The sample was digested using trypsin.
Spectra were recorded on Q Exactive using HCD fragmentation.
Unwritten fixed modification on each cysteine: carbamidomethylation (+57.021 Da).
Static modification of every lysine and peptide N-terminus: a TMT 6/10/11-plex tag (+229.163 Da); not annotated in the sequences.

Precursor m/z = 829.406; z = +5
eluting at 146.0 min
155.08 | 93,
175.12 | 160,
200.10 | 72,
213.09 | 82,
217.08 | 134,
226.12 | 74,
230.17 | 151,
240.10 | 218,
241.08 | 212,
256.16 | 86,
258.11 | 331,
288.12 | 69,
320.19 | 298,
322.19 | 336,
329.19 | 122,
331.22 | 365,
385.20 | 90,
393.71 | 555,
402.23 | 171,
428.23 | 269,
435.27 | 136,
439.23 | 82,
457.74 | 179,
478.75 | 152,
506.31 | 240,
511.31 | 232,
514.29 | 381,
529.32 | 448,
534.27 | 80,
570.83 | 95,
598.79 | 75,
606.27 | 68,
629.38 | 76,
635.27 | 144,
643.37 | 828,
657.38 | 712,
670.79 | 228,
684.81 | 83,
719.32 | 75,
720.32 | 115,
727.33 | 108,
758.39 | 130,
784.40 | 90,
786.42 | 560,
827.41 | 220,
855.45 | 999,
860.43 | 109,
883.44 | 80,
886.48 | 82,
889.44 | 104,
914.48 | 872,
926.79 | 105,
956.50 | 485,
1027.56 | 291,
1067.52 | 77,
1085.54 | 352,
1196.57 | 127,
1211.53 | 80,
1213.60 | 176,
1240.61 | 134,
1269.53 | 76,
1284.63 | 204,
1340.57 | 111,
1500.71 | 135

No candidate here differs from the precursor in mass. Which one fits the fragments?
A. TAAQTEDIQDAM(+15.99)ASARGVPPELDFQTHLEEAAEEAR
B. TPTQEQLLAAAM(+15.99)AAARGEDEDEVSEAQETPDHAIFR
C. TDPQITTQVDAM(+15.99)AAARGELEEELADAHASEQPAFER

Chosen: B (TPTQEQLLAAAM(+15.99)AAARGEDEDEVSEAQETPDHAIFR).

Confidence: fairly high, 90%
Fragment annotation: y7 855.45, b6 914.48, y5 643.37, b4 657.38, b5 786.42, y8 956.50, b3 529.32, b1 331.22, y9 1085.54, y2 322.19, int. QE 258.11, b7 1027.56, y7++ 428.23, y4 506.31, b3-H2O 511.31, int. QE-H2O 240.10, y11 1284.63, y10 1213.60, y1 175.12, y8++ 478.75, tag ion 230.17, y3 435.27, y13 1500.71, int. SE 217.08, y6 758.39, y10-NH3 1196.57, a6 886.48, int. PD 213.09, y9-H2O++ 534.27, y9-H2O 1067.52, a4 629.38, y10-NH3++ 598.79, int. AQ 200.10, int. SEA 288.12